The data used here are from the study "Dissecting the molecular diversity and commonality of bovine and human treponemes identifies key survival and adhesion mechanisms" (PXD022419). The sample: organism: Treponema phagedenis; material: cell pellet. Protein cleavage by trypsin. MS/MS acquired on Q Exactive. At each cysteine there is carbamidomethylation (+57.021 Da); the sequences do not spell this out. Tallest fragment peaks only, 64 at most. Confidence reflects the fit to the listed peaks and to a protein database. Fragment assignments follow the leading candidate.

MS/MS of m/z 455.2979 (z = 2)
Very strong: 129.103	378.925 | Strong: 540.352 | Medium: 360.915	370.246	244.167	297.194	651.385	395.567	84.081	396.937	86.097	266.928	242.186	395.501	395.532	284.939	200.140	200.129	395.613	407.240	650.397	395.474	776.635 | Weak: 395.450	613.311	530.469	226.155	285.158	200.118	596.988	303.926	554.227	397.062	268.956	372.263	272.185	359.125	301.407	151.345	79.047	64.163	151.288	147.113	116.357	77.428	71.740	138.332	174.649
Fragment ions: 84.081 immonium K-NH3, 86.097 immonium L/I, 129.103 y1-H2O, 147.113 y1, 226.155 y2-H2O, 242.186 b2, 244.167 y2, 297.194 internal-PAK, 370.246 b3, 372.263 y3, 540.352 y5, 651.385 y6-NH3
Match: LKQPAKPK [99%]
Modifications: none
Explained intensity: 50%
Backbone bonds with an ion: 5 of 7
Observed mass: 908.581 Da